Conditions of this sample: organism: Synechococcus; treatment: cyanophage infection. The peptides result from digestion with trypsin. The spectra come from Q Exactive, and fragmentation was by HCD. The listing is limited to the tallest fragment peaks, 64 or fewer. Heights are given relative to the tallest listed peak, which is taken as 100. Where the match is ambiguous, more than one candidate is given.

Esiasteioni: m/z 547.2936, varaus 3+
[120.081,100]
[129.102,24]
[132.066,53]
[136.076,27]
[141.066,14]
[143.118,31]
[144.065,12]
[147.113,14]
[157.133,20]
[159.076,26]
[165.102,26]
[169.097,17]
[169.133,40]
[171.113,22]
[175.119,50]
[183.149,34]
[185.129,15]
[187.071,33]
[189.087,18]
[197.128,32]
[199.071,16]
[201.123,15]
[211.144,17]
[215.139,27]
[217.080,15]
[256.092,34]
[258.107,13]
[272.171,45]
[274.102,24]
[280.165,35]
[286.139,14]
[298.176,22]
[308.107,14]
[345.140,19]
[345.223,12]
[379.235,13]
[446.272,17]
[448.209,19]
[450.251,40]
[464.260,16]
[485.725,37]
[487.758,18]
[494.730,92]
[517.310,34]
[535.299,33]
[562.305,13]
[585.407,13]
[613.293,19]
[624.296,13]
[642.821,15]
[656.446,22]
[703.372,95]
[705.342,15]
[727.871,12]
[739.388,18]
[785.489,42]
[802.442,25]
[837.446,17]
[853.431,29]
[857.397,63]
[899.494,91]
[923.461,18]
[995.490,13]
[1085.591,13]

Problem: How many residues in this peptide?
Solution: Its length is 17 residues.

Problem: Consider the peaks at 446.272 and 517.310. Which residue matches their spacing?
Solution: A residue mass of 71.037, that of alanine (A), matches the observed gap of 71.038.

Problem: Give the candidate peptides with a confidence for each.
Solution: DTGAPISVPVGEATLGR (0.99)

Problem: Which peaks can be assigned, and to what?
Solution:
175.119 → y1
345.223 → y3
446.272 → y4
517.310 → y5
703.372 → y7
802.442 → y8
899.494 → y9
450.251 → y9++
1085.591 → y11
217.080 → b2
274.102 → b3
345.140 → b4
199.071 → b2-H2O
256.092 → b3-H2O
624.296 → b7-H2O
189.087 → a2
258.107 → internal GEA
280.165 → internal PIS-H2O
286.139 → internal VGE
298.176 → internal PIS

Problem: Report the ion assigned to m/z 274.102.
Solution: That peak, m/z 274.102, is b3: the first 3 residues (DTG), charge 1+.

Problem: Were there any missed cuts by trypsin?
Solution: Missed cleavages: none.

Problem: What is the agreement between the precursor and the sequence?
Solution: Compared with the calculated m/z (547.2932), the error amounts to +0.8 ppm.